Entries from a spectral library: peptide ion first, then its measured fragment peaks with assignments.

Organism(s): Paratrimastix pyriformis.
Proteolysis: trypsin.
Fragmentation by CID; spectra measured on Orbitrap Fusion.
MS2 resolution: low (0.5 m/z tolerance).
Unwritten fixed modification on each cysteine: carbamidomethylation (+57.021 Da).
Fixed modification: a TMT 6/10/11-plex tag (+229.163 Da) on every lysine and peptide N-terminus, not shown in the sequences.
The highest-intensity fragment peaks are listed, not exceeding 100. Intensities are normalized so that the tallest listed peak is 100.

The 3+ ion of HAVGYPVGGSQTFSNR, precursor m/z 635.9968
230.3	3	?
248.2	3	?
254.2	3	?
297.6	3	?
328.1	4	?
358.7	3	?
365.3	11	?
366.1	3	?
367.4	4	?
376.3	8	?
379.2	12	b5++
427.7	17	b6++
433.1	2	?
438.2	3	b2
451.2	3	?
463.3	6	?
468.2	7	?
476.2	3	?
477.3	35	y9++ or b7++
505.7	12	b8++
507.4	3	?
513.2	3	?
521.1	3	?
523.2	7	y4
524.2	2	y4 isotope
534.3	11	b9++
537.3	6	b3
539.1	2	?
543.2	7	?
544.1	3	?
553.2	3	?
553.9	3	?
557.5	5	?
563.9	2	?
566.1	8	y11-H2O++ or a4
566.9	4	?
568.6	5	?
575.3	60	y11++
576.6	5	?
577.8	16	b10++
584.8	3	?
586.2	2	?
594.4	8	b4
600.3	6	?
602.4	2	?
603.1	2	?
603.9	100	?
614.5	8	?
617.8	2	?
618.5	6	?
619.3	7	?
620.1	4	?
621.1	2	?
624.2	27	y5
625.3	3	y5 isotope
626.6	4	?
627.3	7	?
628.3	4	?
629.9	9	prec-H2O+++
654.1	2	?
670.2	2	?
674.2	2	?
685.4	5	?
692.6	9	b12++
693.8	2	?
699.8	2	?
721.2	2	?
736.0	2	?
739.2	3	?
745.0	2	?
750.3	3	?
751.1	4	?
752.2	9	y6
754.1	2	?
757.2	54	b5
758.6	7	?
765.7	3	?
793.4	2	?
800.0	2	?
809.2	5	?
810.4	2	?
829.6	3	?
830.8	2	?
839.0	2	?
839.6	2	?
852.6	2	?
866.6	3	?
867.6	2	?
876.4	2	?
896.2	6	?
935.3	2	?
953.4	25	b7 or y9
954.3	6	?
955.1	4	?
1051.2	3	?
1052.4	4	y10
1053.6	2	y10 isotope
1113.5	2	?
1114.5	2	?
1149.5	7	y11
Chance of being right: 0.99

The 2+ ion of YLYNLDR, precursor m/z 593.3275
175.1	17	y1
229.2	2	?
230.2	11	?
255.0	2	?
273.2	4	?
278.2	1	?
290.0	1	?
344.2	3	?
355.1	4	?
365.3	5	a1
368.2	1	?
376.4	3	?
385.1	2	y3-H2O
386.1	3	?
387.1	1	?
393.2	15	b1
403.0	3	?
415.2	2	?
416.2	2	?
420.9	2	?
473.1	2	?
474.2	1	?
478.2	2	a2
488.6	2	?
489.2	1	?
497.7	1	?
500.3	5	?
505.0	2	?
506.3	21	b2
507.3	1	b2 isotope
517.4	3	y4
523.1	1	?
528.3	3	?
529.4	2	?
540.0	2	?
540.9	1	?
543.7	1	?
545.3	3	?
546.8	2	?
561.2	6	?
562.4	3	?
564.7	3	?
566.1	2	?
567.4	3	?
570.4	3	?
571.4	2	?
572.2	7	?
575.6	5	?
576.3	2	?
577.1	4	?
578.0	2	?
580.2	1	?
581.1	3	?
581.9	2	?
583.2	2	?
584.5	37	prec-H2O++
586.3	3	?
614.3	1	?
641.3	1	?
657.3	2	?
658.4	2	?
663.0	2	?
664.9	1	?
669.3	16	b3
670.3	3	b3 isotope
671.4	1	?
680.3	9	y5
686.4	2	?
687.4	1	?
703.0	1	?
708.6	2	?
769.4	2	?
770.3	2	?
771.5	2	?
783.4	20	b4
784.5	3	b4 isotope
793.4	17	y6
794.4	1	y6 isotope
806.6	1	?
809.5	1	?
810.3	2	?
841.0	2	?
843.1	1	?
857.2	1	?
868.3	2	?
896.5	15	b5
912.5	2	?
913.4	1	?
914.5	1	?
956.4	11	?
957.3	3	?
994.6	3	?
1010.5	2	?
1011.6	100	b6
1013.5	5	?
1027.5	8	?
1028.5	13	?
1029.5	11	?
1030.5	27	?
1031.7	13	?
Chance of being right: 0.99

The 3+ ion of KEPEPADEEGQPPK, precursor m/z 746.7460
230.4	2	?
285.8	9	y3++
344.7	2	?
358.8	4	b2++
375.6	2	?
376.3	22	y1
377.3	1	y1 isotope
457.7	3	?
471.8	13	b4++
472.5	1	?
473.3	13	y2
474.2	1	y2 isotope
520.3	1	?
542.3	3	?
552.3	3	y3-H2O
555.9	3	?
564.3	2	?
569.3	2	?
570.3	63	y3
571.4	8	y3 isotope
587.4	1	?
604.2	1	?
613.4	48	b7++
616.3	1	?
640.1	1	?
649.0	1	?
650.6	2	?
659.1	1	?
678.0	20	b8++
681.3	2	?
682.3	1	?
688.7	1	?
698.1	3	?
702.1	1	?
714.7	3	?
716.5	7	b2
720.6	1	?
722.7	1	?
724.3	1	?
725.0	2	?
725.7	4	?
726.6	1	?
727.5	1	?
728.3	4	?
728.9	3	?
729.8	1	?
733.8	1	?
734.8	2	?
735.7	2	?
737.9	6	?
738.7	3	?
740.9	2	prec-H2O+++
755.5	4	y5
770.7	8	?
771.4	3	b10++
779.5	12	?
821.0	20	?
822.1	2	?
826.0	4	b11-H2O++
826.8	1	?
834.2	1	?
834.9	100	b11++
836.0	9	?
883.5	2	b12++
884.5	4	y6
942.6	7	b4
943.6	3	b4 isotope
995.5	1	?
996.4	2	?
1005.3	3	?
1013.6	8	y7
1014.4	1	y7 isotope
1032.7	2	?
1040.9	5	?
1042.0	3	?
1042.8	2	?
1225.8	2	?
1297.0	2	?
1522.8	2	?
1541.0	2	?
1668.9	5	b11
Chance of being right: 0.99

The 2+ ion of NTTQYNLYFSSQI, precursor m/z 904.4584
260.3	10	y2
285.0	5	?
303.3	5	?
330.3	5	?
347.2	10	y3
389.2	6	?
398.2	6	?
432.2	5	?
434.1	21	y4
435.2	10	?
444.2	19	?
445.2	6	?
450.1	15	?
451.2	7	?
476.2	4	?
533.1	25	?
543.2	7	?
545.3	4	?
546.2	11	b3
547.2	4	b3 isotope
560.5	5	?
563.4	5	?
581.2	42	y5
582.2	13	y5 isotope
613.1	11	?
614.5	62	?
636.6	4	?
642.3	11	?
674.3	30	b4
675.3	12	b4 isotope
679.1	5	?
679.8	5	?
688.2	58	?
714.5	8	?
718.4	17	?
722.4	9	?
723.1	11	?
727.3	9	y6-NH3
731.2	22	?
732.0	30	?
744.2	37	y6
745.3	21	y6 isotope
757.4	9	?
766.1	16	?
775.2	5	?
788.8	4	?
808.5	8	?
821.4	13	?
823.3	9	?
830.2	20	?
831.3	11	?
837.4	19	b5
838.4	12	b5 isotope
839.3	38	?
840.2	6	?
846.3	5	?
848.0	5	?
857.4	13	y7
858.5	5	y7 isotope
878.0	13	?
880.5	7	?
882.0	5	?
884.6	7	?
886.8	23	?
887.4	30	?
889.0	10	?
890.1	7	?
892.1	4	?
893.2	25	?
895.8	26	?
951.3	10	b6
952.3	21	?
971.5	8	y8
972.5	6	y8 isotope
1004.3	4	?
1041.2	4	?
1064.6	52	b7
1065.6	56	?
1067.0	6	?
1076.3	5	?
1118.6	6	?
1134.6	9	y9
1135.7	15	?
1150.6	14	?
1154.4	8	?
1155.0	5	?
1227.7	45	b8
1228.7	100	?
1229.7	14	?
1234.5	31	?
1249.6	5	?
1263.6	7	?
1348.7	17	?
1374.8	29	b9
1375.8	67	?
1461.7	8	b10
1462.8	17	?
1465.8	6	?
1548.8	6	b11
1549.7	16	?
Chance of being right: 0.99